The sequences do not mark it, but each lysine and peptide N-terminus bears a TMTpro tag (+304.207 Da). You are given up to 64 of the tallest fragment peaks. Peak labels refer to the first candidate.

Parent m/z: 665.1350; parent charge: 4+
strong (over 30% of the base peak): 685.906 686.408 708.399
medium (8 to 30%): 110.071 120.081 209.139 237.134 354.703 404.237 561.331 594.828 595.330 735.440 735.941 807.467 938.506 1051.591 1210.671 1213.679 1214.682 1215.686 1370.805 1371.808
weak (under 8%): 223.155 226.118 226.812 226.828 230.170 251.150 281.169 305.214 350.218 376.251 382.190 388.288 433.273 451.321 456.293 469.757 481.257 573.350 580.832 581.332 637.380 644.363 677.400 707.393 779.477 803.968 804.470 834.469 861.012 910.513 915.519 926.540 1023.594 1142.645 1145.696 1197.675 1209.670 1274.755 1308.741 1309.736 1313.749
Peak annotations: 456.293 -> y4, 1145.696 -> y8, 573.350 -> y8 2+, 637.380 -> y9 2+, 1370.805 -> y10, 685.906 -> y10 2+, 735.440 -> y11 2+, 803.968 -> y12 2+, 376.251 -> b1, 433.273 -> b2, 561.331 -> b3, 708.399 -> b4, 807.467 -> b5, 938.506 -> b6, 1051.591 -> b7, 594.828 -> b8 2+, 644.363 -> b9 2+, 779.477 -> a5, 910.513 -> a6, 1023.594 -> a7, 209.139 -> int(HV-CO), 223.155 -> int(LH-CO), 226.118 -> int(PQ), 237.134 -> int(HV), 251.150 -> int(LH), 350.218 -> int(LHV), 382.190 -> int(MLH), 481.257 -> int(VMLH), 915.519 -> int(PQGEAK), 110.071 -> Imm-H, 120.081 -> Imm-F, 305.214 -> cleaved tag, 595.330 -> b8 2+ iso1, 686.408 -> y10 2+ iso1, 735.941 -> y11 2+ iso1, 804.470 -> y12 2+ iso1, 1371.808 -> y10 iso1
First choice: AGQFVMLHVPQGEAKPALR
Certainty: 99%
Modified residues: only the fixed ones
Theoretical neutral mass: 2656.5132 Da
Intensity explained: 80%
Cleavages seen: 12 of 18
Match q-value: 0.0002
Order not fixed by the main ion series: G12-K15, P16-R19

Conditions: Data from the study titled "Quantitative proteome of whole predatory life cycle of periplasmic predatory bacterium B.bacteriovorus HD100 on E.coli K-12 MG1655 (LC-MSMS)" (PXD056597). Material from Bdellovibrio bacteriovorus HD100 was analysed. Sample conditions: strain: HD100 and K-12 MG1655; material: cell pellet; genotype: wild type; medium: Ca/HEPES buffer. The digestion used trypsin. Recorded on Orbitrap Fusion Lumos.